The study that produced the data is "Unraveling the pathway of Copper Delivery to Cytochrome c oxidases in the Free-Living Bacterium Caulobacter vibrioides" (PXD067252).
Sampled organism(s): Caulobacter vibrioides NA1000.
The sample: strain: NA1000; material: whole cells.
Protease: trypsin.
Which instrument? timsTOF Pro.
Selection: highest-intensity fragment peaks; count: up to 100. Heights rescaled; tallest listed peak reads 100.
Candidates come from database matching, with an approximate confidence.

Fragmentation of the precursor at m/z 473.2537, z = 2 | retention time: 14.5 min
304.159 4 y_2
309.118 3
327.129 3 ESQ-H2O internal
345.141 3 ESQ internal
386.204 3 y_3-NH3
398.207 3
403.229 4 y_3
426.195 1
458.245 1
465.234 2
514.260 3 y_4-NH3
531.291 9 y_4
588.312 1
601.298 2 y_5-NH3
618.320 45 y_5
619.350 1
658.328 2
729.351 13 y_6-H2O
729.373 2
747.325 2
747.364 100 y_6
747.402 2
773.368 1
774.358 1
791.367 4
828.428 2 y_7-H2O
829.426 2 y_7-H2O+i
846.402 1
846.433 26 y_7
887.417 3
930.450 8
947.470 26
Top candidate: VVESQVER [very high, 99%]
Modifications: none
Precursor mass error: +0.1 ppm
Share of listed intensity explained: 77%
Bond coverage: 6 of 7
Protein match: Corrinoid adenosyltransferase (CCNA_00766, A0A0H3C685)
Location: 92-99
Taxon: Caulobacter vibrioides
Neutral mass: 944.493 Da
Residues the ladder does not order: E7-R8